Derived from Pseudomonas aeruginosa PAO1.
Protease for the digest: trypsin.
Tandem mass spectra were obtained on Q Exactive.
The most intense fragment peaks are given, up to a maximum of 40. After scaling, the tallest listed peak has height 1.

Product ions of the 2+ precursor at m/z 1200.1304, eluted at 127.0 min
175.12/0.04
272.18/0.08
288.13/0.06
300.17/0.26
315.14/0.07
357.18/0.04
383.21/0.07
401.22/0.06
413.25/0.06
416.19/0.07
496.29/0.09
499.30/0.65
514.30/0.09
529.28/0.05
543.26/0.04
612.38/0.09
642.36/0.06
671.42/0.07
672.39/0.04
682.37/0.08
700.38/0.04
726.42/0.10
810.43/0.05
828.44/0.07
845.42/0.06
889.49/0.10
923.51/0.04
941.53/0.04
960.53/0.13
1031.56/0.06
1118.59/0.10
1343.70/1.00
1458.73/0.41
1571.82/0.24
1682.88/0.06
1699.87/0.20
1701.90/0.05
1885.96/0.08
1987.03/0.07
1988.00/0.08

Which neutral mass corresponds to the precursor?
2398.246 Da, i.e. (m/z − 1.00728) × 2.

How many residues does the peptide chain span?
21 residues.

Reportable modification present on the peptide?
No, nothing to report.

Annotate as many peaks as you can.
y1 = 175.12; y5 = 499.30; y6 = 612.38; y7 = 726.42; y8 = 889.49; y9 = 960.53; y10 = 1031.56; y11 = 1118.59; y13 = 1343.70; y14 = 1458.73; y15 = 1571.82; y16 = 1699.87; y17 = 1885.96; b2 = 300.17; b3 = 413.25; b4 = 514.30; b5 = 700.38; b6 = 828.44; b7 = 941.53; b4-H2O = 496.29; b5-H2O = 682.37; b6-H2O = 810.43; b7-H2O = 923.51; a2 = 272.18; a5 = 672.39; internal-TW = 288.13; internal-WQ = 315.14; internal-QID = 357.18; internal-WLT-H2O = 383.21; internal-WLT = 401.22; internal-TWQ = 416.19; internal-LTWQ = 529.28

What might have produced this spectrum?
LWLTWQIDPQSAAYNIPGGLR - near certain, 99%

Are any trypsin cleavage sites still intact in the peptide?
None present.

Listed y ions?
y1, y5, y6, y7, y8, y9, y10, y11, y13, y14, y15, y16 and y17.

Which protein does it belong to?
PvdL (pvdL, Q9I157), residues 684 to 704.